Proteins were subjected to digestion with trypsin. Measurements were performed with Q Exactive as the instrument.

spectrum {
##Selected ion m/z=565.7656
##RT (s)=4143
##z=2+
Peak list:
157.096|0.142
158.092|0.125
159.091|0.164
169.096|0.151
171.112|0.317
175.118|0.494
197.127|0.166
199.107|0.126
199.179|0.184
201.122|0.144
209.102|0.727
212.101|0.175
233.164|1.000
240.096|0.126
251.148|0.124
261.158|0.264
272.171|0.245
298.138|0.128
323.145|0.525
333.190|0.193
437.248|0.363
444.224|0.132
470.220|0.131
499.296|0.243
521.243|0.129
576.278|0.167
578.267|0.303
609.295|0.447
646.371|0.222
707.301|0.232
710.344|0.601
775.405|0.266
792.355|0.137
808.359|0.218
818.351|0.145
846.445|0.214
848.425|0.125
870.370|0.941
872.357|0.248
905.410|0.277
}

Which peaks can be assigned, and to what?
175.118  y_1
437.248  y_3
609.295  y_5
710.344  y_6
870.370  y_7
261.158  b_2
158.092  y_1-NH3
233.164  a_2

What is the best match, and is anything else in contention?
FLC(+57.02)TGDVYR - 0.98

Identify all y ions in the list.
y1, y3, y5, y6 and y7.

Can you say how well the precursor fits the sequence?
m/z (calc) = 565.7686; error = -5.3 ppm.

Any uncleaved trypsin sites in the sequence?
Count: 0.

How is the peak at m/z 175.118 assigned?
m/z 175.118 is assigned as y_1, that is, the last residue (R), charge 1+.